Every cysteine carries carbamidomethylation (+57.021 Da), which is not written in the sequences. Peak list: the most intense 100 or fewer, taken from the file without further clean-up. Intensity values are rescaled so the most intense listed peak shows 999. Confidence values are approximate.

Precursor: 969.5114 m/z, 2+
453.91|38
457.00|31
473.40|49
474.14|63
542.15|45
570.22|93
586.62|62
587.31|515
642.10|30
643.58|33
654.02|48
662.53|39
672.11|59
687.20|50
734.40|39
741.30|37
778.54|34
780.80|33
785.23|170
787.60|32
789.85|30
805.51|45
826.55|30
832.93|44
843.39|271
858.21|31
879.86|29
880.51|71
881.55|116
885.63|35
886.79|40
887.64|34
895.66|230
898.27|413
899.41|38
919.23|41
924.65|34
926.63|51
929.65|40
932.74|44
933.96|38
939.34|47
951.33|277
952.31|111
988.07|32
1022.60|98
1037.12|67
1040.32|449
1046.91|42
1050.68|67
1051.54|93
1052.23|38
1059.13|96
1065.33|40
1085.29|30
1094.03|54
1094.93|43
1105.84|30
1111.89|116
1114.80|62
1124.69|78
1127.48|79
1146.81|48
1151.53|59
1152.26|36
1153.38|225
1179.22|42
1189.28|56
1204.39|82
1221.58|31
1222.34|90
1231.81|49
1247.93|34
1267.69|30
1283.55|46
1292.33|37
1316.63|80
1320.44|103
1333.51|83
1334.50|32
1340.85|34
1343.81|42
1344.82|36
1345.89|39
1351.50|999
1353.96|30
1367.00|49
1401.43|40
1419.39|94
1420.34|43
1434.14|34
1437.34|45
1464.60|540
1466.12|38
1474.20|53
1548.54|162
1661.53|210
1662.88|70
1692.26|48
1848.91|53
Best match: NYPVLPTLPEPVVELEE
Reliability: 99%
Next best: -
Intensity explained: 45%
Measured neutral mass: 1937.008 Da
Residues the ladder does not order: N1-V4, P6-T7, P9-P11, V13-E14, L15-E17
Annotation: b4-NH3 at 457.00, b4 at 474.14, b5-NH3 at 570.22, b5 at 587.31, b7 at 785.23, b8 at 898.27, b8 iso1 at 899.41, y9 at 1040.32, y10 at 1153.38, b11-NH3 at 1204.39, b11 at 1221.58, b12 at 1320.44, y12-H2O at 1333.51, y12-H2O iso1 at 1334.50, y12 at 1351.50, y13 at 1464.60, b14 at 1548.54

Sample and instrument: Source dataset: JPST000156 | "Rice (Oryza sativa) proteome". This sample is of Oryza sativa origin. Experimental condition: material: undifferentiated cultured cells; extract: tryptic digest; fraction: SCX flow-through. enzyme=trypsin. Precursors were fragmented using CID; instrument: LTQ Orbitrap. Fragment masses are of low resolution, good to about 0.5 m/z.